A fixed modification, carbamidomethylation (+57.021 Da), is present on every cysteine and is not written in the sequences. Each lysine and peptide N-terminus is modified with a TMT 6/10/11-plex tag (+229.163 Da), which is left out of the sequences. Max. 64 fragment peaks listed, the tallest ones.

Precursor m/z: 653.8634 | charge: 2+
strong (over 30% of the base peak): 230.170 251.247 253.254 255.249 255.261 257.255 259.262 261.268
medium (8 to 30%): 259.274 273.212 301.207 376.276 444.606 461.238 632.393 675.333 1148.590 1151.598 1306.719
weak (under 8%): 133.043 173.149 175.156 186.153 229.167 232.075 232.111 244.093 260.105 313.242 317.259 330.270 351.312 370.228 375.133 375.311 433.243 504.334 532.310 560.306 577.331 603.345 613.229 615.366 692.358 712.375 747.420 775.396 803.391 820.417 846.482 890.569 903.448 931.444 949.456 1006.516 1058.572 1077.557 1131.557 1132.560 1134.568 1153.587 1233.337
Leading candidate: ACVDQQK
ID confidence: almost certain, 99%
Mods: only the fixed ones | Molecular formula: C49[13C]8H97N13[15N]2O17S | Theoretical neutral mass: 1305.7117 Da | Share of listed intensity explained: 30% | Backbone bonds with an ion: 6 of 6 | From protein: Pyridoxal-dependent decarboxylase domain-containing protein 1 (MGAL_10B068732, A0A8B6GC89) | Neutral mass: 1305.712 Da | Stretches of unproven order: none
Matched peaks: 376.276 y1; 504.334 y2; 632.393 y3; 747.420 y4; 846.482 y5; 1006.516 y6; 301.207 b1; 461.238 b2; 560.306 b3; 675.333 b4; 803.391 b5; 931.444 b6; 615.366 y3-NH3; 273.212 a1; 433.243 a2; 532.310 a3; 775.396 a5; 903.448 a6; 1306.719 p; 133.043 Imm-C(cam); 230.170 cleaved tag

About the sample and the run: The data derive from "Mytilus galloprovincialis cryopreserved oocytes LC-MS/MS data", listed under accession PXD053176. The sample derives from Mytilus galloprovincialis. The sample: material: oocytes; multiplexed conditions: seawater control, DMSO 1.5 M, ethylene glycol 1.5 M, each cryoprotectant with flash freezing or monitored slow freezing; fraction: 3. The proteins underwent trypsin digestion. Instrument | LTQ Orbitrap Elite.